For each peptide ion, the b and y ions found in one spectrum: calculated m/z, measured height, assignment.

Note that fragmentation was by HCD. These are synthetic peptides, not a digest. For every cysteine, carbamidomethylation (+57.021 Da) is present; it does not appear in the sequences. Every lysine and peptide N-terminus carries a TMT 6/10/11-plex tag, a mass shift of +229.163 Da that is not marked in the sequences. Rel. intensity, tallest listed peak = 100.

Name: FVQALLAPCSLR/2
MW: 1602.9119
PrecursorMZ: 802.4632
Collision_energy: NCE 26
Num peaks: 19
175.119 37 y(1)
288.203 6 y(2)
375.235 6 y(3)
377.239 88 b(1)
476.307 73 b(2)
604.366 53 b(3)
632.318 69 y(5)
675.403 45 b(4)
703.356 61 y(6)
788.487 60 b(5)
816.440 50 y(7)
901.571 64 b(6)
929.524 40 y(8)
972.608 100 b(7)
1000.561 46 y(9)
1128.619 61 y(10)
1227.688 53 y(11)
1229.691 4 b(9)
1429.807 9 b(11)

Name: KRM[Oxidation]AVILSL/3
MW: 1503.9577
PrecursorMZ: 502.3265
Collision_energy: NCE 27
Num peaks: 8
132.102 45 y(1)
219.134 100 y(2)
332.218 6 y(3)
372.268 2 b(2)^2
530.839 20 b(5)^2
587.381 57 b(6)^2
643.923 64 b(7)^2
687.439 26 b(8)^2

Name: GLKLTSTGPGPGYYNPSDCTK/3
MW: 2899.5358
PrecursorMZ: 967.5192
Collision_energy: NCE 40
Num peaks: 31
287.192 14 b(1)
376.276 51 y(1)
379.270 6 b(3)^2
400.276 9 b(2)
435.812 10 b(4)^2
468.737 9 y(6)^2
477.323 19 y(2)
486.336 16 b(5)^2
529.852 21 b(6)^2
580.376 22 b(7)^2
607.290 4 y(8)^2
608.887 55 b(8)^2
637.354 56 y(3)
657.413 10 b(9)^2
685.924 62 b(10)^2
734.450 7 b(11)^2
752.381 32 y(4)
757.534 25 b(3)
762.961 31 b(12)^2
839.413 27 y(5)
844.493 9 b(13)^2
870.618 15 b(4)
936.466 100 y(6)
971.665 13 b(5)
1050.509 24 y(7)
1058.697 18 b(6)
1159.745 12 b(7)
1213.572 12 y(8)
1216.767 26 b(8)
1370.841 10 b(10)
1433.657 6 y(10)

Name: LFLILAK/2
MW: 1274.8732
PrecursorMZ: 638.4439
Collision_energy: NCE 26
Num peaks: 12
343.254 98 b(1)
376.276 69 y(1)
447.313 58 y(2)
490.323 59 b(2)
560.397 89 y(3)
603.407 90 b(3)
673.481 77 y(4)
716.491 65 b(4)
786.565 59 y(5)
829.575 42 b(5)
900.612 40 b(6)
933.633 100 y(6)

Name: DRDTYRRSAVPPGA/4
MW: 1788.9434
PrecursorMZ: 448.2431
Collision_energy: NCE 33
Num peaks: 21
244.129 26 y(3)
251.153 4 b(2)^2
308.666 17 b(3)^2
341.182 29 y(4)
345.197 19 b(1)
392.216 3 y(11)^3
398.218 2 b(7)^3
427.228 7 b(8)^3
450.907 46 b(9)^3
482.592 3 y(13)^3
483.930 100 b(10)^3
511.287 9 y(6)
516.281 19 b(11)^3
518.772 3 b(6)^2
548.632 10 b(12)^3
567.639 22 b(13)^3
587.820 5 y(11)^2
616.325 9 b(3)
675.857 4 b(9)^2
717.373 6 b(4)
725.392 2 b(10)^2

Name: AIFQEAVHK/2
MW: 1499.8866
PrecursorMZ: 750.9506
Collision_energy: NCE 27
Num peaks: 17
301.207 30 b(1)
376.276 100 y(1)
414.291 41 b(2)
513.335 66 y(2)
561.360 22 b(3)
600.851 11 y(8)^2
612.403 20 y(3)
683.440 27 y(4)
689.418 19 b(4)
812.483 28 y(5)
818.461 19 b(5)
889.498 25 b(6)
940.541 11 y(6)
988.567 38 b(7)
1087.610 31 y(7)
1125.625 18 b(8)
1200.694 15 y(8)